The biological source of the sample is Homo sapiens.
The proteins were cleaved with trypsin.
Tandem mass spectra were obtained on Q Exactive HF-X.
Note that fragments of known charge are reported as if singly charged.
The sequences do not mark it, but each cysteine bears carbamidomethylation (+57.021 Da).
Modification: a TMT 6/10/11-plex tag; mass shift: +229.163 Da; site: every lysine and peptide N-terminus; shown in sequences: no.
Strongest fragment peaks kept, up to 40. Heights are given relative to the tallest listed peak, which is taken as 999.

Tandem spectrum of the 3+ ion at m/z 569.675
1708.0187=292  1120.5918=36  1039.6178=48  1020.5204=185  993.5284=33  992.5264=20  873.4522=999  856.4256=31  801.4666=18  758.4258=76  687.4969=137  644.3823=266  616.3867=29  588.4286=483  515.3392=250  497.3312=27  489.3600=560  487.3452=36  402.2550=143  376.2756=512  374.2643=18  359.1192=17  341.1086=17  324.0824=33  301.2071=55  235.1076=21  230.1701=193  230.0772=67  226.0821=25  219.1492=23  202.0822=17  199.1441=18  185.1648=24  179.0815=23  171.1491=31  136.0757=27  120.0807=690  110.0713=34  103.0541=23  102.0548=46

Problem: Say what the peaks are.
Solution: 873.4522 b6 | 120.0807 immonium F | 489.3600 y2 | 376.2756 y1 | 588.4286 y3 | 644.3823 b4 | 515.3392 b3 | 230.1701 cleaved tag | 1020.5204 b7 | 402.2550 b2 | 687.4969 y4 | 758.4258 b5 | 230.0772 internal ND | 301.2071 b1 | 102.0548 immonium E | 487.3452 a3 | 856.4256 b6-17 | 171.1491 internal VV-28 | 616.3867 a4 | 497.3312 b3-18 | 992.5264 a7 | 374.2643 a2 | 199.1441 internal VV | 359.1192 internal END | 202.0822 internal ND-28 | 341.1086 internal END-18

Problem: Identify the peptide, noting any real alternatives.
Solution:
- ATLENDFVVLK 99%

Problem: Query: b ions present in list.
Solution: b1, b2, b3, b4, b5, b6 and b7.